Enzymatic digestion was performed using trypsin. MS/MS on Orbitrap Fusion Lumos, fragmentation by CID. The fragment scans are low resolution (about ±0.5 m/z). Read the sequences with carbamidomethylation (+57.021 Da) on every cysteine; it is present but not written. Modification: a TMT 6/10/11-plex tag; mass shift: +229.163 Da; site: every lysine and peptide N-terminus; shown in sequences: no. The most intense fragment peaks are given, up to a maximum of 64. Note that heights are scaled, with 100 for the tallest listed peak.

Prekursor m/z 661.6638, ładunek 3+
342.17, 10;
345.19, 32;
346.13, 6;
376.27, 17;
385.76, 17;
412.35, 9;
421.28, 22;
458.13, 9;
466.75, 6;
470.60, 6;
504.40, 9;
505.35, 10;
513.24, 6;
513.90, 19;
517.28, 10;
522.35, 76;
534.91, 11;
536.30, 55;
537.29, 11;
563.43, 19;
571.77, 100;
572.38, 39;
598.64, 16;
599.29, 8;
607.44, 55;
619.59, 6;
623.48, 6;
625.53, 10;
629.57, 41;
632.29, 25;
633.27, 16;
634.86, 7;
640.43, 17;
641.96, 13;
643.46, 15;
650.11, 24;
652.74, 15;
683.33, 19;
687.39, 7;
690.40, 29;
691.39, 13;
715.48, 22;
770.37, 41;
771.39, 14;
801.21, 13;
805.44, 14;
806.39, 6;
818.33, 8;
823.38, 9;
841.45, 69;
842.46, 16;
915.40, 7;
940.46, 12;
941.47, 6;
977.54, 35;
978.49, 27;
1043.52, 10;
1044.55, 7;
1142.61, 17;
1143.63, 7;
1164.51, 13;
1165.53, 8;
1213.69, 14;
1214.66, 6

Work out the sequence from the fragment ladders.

The precursor m/z of 661.6638 at charge 3+ translates to a neutral mass of 1981.970 Da.

y series | from C-terminus | start H2O + H+ (19.018):
y1 376.27: +357.25 = K(+229.16)
y2 536.30: +160.03 = C(+57.02)
y3 683.33: +147.03 = a gap consistent with F, or M(+15.99)
y4 770.37: +87.04 = S
y5 841.45: +71.08 = A
y6 940.46: +99.01 = V
Remainder from the last y ion to MH+: 1042.52 = unidentified residues

b series from the N-terminal end, starting value H+ (1.007):
b? 687.39: +686.38 = unidentified residues
b? 915.40: +228.01 = a gap that may be D + L/I, or E + V, or M + P, or N + N (this step gives no order)
b? 1043.52: +128.12 = Q
b? 1142.61: +99.09 = V
b? 1213.69: +71.08 = A

Reading, N- to C-terminus: {686.38}{228.01}QVAS{147.03}CK (unresolved stretches are given as masses).

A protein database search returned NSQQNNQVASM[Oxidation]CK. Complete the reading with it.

[TMT6plex]-NSQQ accounts for the 686.38 gap (calc. 686.355).
NN accounts for the 228.01 gap (calc. 228.086).
M[Oxidation] accounts for the 147.03 gap (calc. 147.035).
The peptide's calculated mass is 1981.972 Da.

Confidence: near certain, 99%
Interpreted peaks: y3^2 = 342.17 | y1 = 376.27 | y4^2 = 385.76 | y5^2 = 421.28 | b6^2 = 458.13 | y6^2 = 470.60 | b7-18^2 = 513.24 | b7^2 = 522.35 | y7^2 = 534.91 | y2 = 536.30 | y2 M+1 = 537.29 | b8^2 = 571.77 | b9^2 = 607.44 | b10-18^2 = 641.96 | y3 = 683.33 | b4 = 687.39 | b11-18^2 = 715.48 | y4 = 770.37 | y4 M+1 = 771.39 | y5-18 = 823.38 | y5 = 841.45 | y5 M+1 = 842.46 | b6 = 915.40 | y6 = 940.46 | y6 M+1 = 941.47 | b7 = 1043.52 | b7 M+1 = 1044.55 | b8 = 1142.61 | b8 M+1 = 1143.63 | b9 = 1213.69 | b9 M+1 = 1214.66